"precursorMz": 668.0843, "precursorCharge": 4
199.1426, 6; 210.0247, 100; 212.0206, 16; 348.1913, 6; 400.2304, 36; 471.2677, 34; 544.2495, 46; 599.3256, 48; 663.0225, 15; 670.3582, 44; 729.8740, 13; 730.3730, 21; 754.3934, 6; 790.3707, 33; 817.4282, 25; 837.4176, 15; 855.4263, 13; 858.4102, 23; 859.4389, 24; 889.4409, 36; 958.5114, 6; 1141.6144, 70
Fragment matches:
400.2304 → y3 +PQR
471.2677 → y4 +A
599.3256 → y5 +Q
670.3582 → y6 +A
817.4282 → y7 +F
1141.6144 → y10 +PQV
858.4102 → y15++
544.2495 → b5
754.3934 → b7 +PL
855.4263 → b8 +T
837.4176 → b8-H2O
Possible identities: {"AATHYPLTVDNC(+57.02)GKPQVFAQAPQR": "90%"}
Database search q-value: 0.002
Source protein: Cobalamin ABC transporter, periplasmic (PP_2418, Q88K73)
Observed mass: 2668.308 Da

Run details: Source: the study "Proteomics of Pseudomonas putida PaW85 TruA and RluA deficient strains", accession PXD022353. The sample originates from Pseudomonas putida KT2440. Proteins were cut into peptides with trypsin. MS instrument: LTQ Orbitrap XL.